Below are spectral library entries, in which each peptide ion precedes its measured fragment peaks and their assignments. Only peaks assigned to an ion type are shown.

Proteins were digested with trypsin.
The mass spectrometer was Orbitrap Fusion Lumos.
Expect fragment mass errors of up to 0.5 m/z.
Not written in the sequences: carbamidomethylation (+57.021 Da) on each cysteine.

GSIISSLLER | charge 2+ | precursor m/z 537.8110
175.1; 26 "y1"
240.2; 171 "b3-H2O"
258.1; 95 "b3"
304.2; 23 "y2"
343.3; 37 "a4"
371.3; 25 "b4"
409.3; 22 "y7 2+"
417.2; 63 "y3"
458.3; 26 "b5"
509.3; 42 "y9 2+"
530.4; 59 "y4"
617.4; 196 "y5"
686.4; 38 "y6-H2O"
704.4; 999 "y6"
799.6; 26 "y7-H2O"
817.5; 616 "y7"
930.6; 44 "y8"
Assignment confidence: 99%

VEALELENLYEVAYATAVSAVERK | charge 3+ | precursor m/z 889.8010
201.1; 161 "a2"
229.1; 304 "b2"
300.2; 404 "b3"
385.3; 109 "a4"
413.3; 105 "b4"
542.3; 107 "b5"
602.4; 85 "y5"
633.5; 91 "y12 2+"
689.5; 293 "y6"
747.5; 97 "y14 2+"
788.5; 240 "y7"
829.2; 318 "y15 2+"
859.6; 288 "y8"
885.4; 99 "y16 2+"
942.8; 270 "y17 2+"
960.6; 554 "y9"
1007.3; 510 "y18 2+"
1011.7; 166 "b9"
1031.6; 645 "y10"
1063.9; 654 "y19 2+"
1119.4; 195 "y20-H2O 2+"
1128.3; 633 "y20 2+"
1174.7; 87 "b10"
1184.9; 189 "y21 2+"
1194.7; 784 "y11"
1220.5; 328 "y22 2+"
1265.7; 999 "y12"
1285.0; 87 "y23 2+"
1364.8; 539 "y13"
1493.9; 528 "y14"
1656.9; 551 "y15"
1770.0; 92 "y16"
Assignment confidence: 99%

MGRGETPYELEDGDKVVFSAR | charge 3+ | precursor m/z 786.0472
403.9; 140 "y7 2+"
480.4; 250 "y4"
490.0; 295 "y9 2+"
511.5; 357 "b9 2+"
547.6; 175 "y10 2+"
579.4; 536 "y5"
612.0; 126 "y11 2+"
614.4; 137 "b6-H2O"
632.4; 342 "b11 2+ or b6"
668.6; 255 "y12 2+"
678.5; 541 "y6"
780.1; 471 "parent-H2O 3+"
806.6; 404 "y7"
862.8; 179 "y15 2+"
880.7; 132 "b16-H2O 2+"
889.7; 304 "b16 2+"
892.5; 485 "b8"
921.5; 196 "y8"
978.6; 433 "y9"
993.5; 135 "a9"
1006.8; 153 "y18 2+"
1021.5; 999 "b9"
1093.6; 657 "y10"
1134.6; 268 "b10"
1204.7; 141 "y11-H2O"
1222.7; 603 "y11"
1263.6; 277 "b11"
1335.8; 278 "y12"
1378.7; 532 "b12"
1550.7; 388 "b14"
Assignment confidence: 99%

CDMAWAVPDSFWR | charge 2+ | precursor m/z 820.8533
276.1; 163 "b2"
407.2; 317 "b3"
478.3; 146 "b4"
595.4; 276 "y4"
664.4; 71 "b5"
735.4; 150 "b6"
790.5; 147 "y6-NH3"
807.4; 999 "y6"
888.5; 75 "y7-H2O"
906.5; 387 "y7"
977.5; 813 "y8"
1163.6; 692 "y9"
1217.6; 130 "y10-NH3"
1234.6; 320 "y10"
1365.7; 105 "y11"
Assignment confidence: 99%

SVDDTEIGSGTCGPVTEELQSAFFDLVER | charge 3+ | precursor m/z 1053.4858
304.2; 60 "y2"
403.3; 69 "y3"
417.3; 60 "b4"
500.3; 70 "b5-H2O"
516.4; 256 "y4"
518.3; 61 "b5"
613.4; 64 "y5-H2O"
629.3; 185 "b6-H2O"
631.4; 211 "y5"
647.3; 119 "b6"
742.4; 106 "b7-H2O"
760.4; 101 "b7"
778.5; 309 "y6"
799.5; 84 "b8-H2O"
817.4; 61 "b8"
886.5; 69 "b9-H2O"
925.6; 643 "y7"
996.6; 505 "y8"
1044.5; 57 "b11-H2O"
1065.6; 57 "y9-H2O"
1083.6; 999 "y9"
1193.6; 70 "y10-H2O"
1194.6; 231 "y10-NH3"
1211.6; 657 "y10"
1324.7; 350 "y11"
1435.7; 68 "y12-H2O"
1453.8; 244 "y12"
1582.8; 190 "y13"
1665.8; 70 "y14-H2O"
1683.8; 285 "y14"
1879.9; 68 "y16"
1937.0; 72 "y17"
Assignment confidence: 99%